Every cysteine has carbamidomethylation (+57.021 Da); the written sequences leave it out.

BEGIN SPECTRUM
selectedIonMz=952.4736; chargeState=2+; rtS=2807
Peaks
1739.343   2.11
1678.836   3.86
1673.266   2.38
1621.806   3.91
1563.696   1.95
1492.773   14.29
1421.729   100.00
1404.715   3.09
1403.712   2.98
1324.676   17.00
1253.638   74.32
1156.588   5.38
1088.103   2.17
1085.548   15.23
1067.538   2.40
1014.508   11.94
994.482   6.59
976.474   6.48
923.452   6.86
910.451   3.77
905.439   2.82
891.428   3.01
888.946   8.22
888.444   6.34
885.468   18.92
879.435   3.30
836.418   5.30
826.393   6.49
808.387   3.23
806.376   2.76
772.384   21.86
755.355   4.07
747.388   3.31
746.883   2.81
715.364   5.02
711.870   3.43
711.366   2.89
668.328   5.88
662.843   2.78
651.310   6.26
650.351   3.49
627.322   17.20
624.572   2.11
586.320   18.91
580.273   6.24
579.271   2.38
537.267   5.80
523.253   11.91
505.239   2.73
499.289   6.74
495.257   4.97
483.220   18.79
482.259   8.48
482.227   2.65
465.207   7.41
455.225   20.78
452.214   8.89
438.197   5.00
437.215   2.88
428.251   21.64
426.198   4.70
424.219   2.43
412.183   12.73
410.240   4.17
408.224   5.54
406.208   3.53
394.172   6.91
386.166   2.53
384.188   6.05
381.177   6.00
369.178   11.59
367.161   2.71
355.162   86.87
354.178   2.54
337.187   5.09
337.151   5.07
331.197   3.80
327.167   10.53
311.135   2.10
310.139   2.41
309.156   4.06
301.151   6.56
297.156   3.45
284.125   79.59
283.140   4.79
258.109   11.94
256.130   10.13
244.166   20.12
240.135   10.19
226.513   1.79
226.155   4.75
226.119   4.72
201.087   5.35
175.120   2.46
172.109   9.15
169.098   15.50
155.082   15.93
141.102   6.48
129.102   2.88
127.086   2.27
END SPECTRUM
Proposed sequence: GAPGEAPAPAAELGESAPSPK
Est. probability: 0.99
PTMs: none | Calculated monoisotopic mass: 1902.9323 Da | Error: +0.2 ppm | Bonds covered: 18 of 20 | Organism: Homo sapiens
Explained peaks: 127.086 -> PG-28 internal | 129.102 -> y1-18 | 141.102 -> AP-28 internal | 155.082 -> PG internal | 169.098 -> AP internal | 201.087 -> EA internal | 226.119 -> b3 | 226.155 -> y2-18 | 240.135 -> APA internal | 244.166 -> y2 | 256.130 -> SAP internal | 258.109 -> GEA internal | 283.140 -> b4 | 284.125 -> PGE internal | 331.197 -> y3 | 337.187 -> APAP internal | 355.162 -> APGE internal | 369.178 -> EAPA internal | 384.188 -> a5 | 394.172 -> b5-18 | 408.224 -> PAPAA internal | 410.240 -> y4-18 | 412.183 -> b5 | 428.251 -> y4 | 452.214 -> PGEAP internal | 455.225 -> a6 | 465.207 -> b6-18 | 482.259 -> y5-17 | 483.220 -> b6 | 499.289 -> y5 | 523.253 -> PGEAPA internal | 537.267 -> PAPAAE internal | 580.273 -> b7 | 586.320 -> y6 | 627.322 -> y13^2 | 651.310 -> b8 | 662.843 -> y14^2 | 711.366 -> y15^2 | 711.870 -> y15^2 isotope | 715.364 -> y7 | 746.883 -> y16^2 | 747.388 -> y16^2 isotope | 755.355 -> y8-17 | 772.384 -> y8 | 879.435 -> y19-18^2 | 885.468 -> y9 | 888.444 -> y19^2 | 888.946 -> y19^2 isotope | 1014.508 -> y10 | 1067.538 -> y11-18 | 1085.548 -> y11 | 1156.588 -> y12 | 1253.638 -> y13 | 1324.676 -> y14 | 1403.712 -> y15-18 | 1404.715 -> y15-18 isotope | 1421.729 -> y15 | 1492.773 -> y16 | 1621.806 -> y17 | 1678.836 -> y18

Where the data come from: The analysed material came from Homo sapiens. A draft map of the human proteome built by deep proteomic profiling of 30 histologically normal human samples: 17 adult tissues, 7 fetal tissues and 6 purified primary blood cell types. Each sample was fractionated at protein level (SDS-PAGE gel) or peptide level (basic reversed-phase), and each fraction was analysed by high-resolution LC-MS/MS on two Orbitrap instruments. The sample: clinical group: histologically normal; time: fetal; material: heart; extract: basic reversed-phase peptide fractionation; method: basic reversed-phase fractionation, LTQ Orbitrap Elite; fraction: 05. Which fragmentation method? HCD.